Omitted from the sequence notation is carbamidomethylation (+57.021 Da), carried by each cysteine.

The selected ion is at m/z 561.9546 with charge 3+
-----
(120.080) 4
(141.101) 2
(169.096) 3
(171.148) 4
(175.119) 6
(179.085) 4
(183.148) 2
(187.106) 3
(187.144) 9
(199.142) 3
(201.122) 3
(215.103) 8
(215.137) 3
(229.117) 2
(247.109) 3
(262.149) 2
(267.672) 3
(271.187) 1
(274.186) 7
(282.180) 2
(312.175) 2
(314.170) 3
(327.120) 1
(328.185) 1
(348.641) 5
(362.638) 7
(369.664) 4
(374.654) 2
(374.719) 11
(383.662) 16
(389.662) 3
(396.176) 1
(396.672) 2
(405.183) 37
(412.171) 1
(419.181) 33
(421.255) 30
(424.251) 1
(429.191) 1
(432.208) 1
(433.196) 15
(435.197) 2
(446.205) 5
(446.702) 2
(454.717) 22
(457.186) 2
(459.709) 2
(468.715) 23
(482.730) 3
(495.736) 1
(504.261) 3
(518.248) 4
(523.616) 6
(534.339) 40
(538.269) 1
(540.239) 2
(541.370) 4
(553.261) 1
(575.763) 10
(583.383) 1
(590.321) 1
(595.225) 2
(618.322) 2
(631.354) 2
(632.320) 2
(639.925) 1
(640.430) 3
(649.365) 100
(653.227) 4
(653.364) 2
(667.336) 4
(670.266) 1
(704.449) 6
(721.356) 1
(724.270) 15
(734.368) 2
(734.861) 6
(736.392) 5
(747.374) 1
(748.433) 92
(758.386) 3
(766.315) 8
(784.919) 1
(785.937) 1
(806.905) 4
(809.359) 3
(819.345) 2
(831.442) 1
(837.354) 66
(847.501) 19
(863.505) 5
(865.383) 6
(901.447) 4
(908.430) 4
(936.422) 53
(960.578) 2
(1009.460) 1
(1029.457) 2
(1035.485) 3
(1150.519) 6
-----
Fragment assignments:
120.080 → F immonium
141.101 → a2
169.096 → b2
171.148 → VV-CO internal
175.119 → y1
187.106 → VD-CO internal
199.142 → VV internal
201.122 → DL-CO internal
215.103 → VD internal
229.117 → DL internal
267.672 → y4++
274.186 → y2
314.170 → VVD internal
328.185 → VDL internal
362.638 → b6++
374.719 → y6++
419.181 → b7++
421.255 → y3
424.251 → y7++
435.197 → b4
459.709 → b8-H2O++
468.715 → b8++
518.248 → b9++
534.339 → y4
575.763 → b10++
595.225 → b5
631.354 → y5-H2O
649.365 → y5
724.270 → b6
748.433 → y6
758.386 → y12++
766.315 → PEHCEL internal
806.905 → y13++
809.359 → a7
819.345 → b7-H2O
837.354 → b7
847.501 → y7
908.430 → a8
936.422 → b8
960.578 → y8
1035.485 → b9
1150.519 → b10
Peptide: APEHCELVVDLFVR
Chance of being right: 99%
PTMs: only the fixed ones
Chemical formula: C75H118N20O22S
Mass error: -1.8 ppm
Backbone bonds with an ion: 12 of 13
Observed mass: 1682.842 Da
Residues whose order the peaks leave open: E3-H4

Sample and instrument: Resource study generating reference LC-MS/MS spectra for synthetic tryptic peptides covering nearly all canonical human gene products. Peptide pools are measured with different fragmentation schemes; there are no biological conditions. Sample conditions: run type: standard. MS/MS fragmentation: HCD. These are synthetic peptides, not a digest.